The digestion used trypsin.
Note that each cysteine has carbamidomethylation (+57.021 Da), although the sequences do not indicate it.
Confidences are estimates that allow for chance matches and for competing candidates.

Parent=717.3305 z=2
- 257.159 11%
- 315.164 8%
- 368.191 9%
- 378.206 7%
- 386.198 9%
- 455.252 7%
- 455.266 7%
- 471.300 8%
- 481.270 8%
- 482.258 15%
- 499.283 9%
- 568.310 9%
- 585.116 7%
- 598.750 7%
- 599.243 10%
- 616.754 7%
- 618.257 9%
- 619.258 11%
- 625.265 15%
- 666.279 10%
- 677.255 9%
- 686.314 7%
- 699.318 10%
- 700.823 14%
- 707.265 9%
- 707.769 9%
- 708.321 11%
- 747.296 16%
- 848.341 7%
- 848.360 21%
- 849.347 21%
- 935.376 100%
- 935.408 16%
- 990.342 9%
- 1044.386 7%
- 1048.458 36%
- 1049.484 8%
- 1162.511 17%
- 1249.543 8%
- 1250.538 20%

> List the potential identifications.
LASNLSTEDY[+79.9663]IK (0.99)

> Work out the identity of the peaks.
935.38  y_7
1048.46  y_8
1162.51  y_9
747.30  y_5
482.26  b_5-17
625.27  y_10^2+
708.32  precursor-18^2+
499.28  b_5
568.31  b_6-18
386.20  b_4
618.26  y_4
368.19  b_4-18
481.27  b_5-18
315.16  internal SNL
1249.54  y_10
616.75  y_10-17^2+
848.34  y_6

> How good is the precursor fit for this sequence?
The expected m/z is 717.3316, making the error -1.6 ppm.

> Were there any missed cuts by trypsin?
None present.

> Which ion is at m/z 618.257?
The m/z 618.257 peak is y_4, meaning the last 4 residues (DYIK), charge 1+.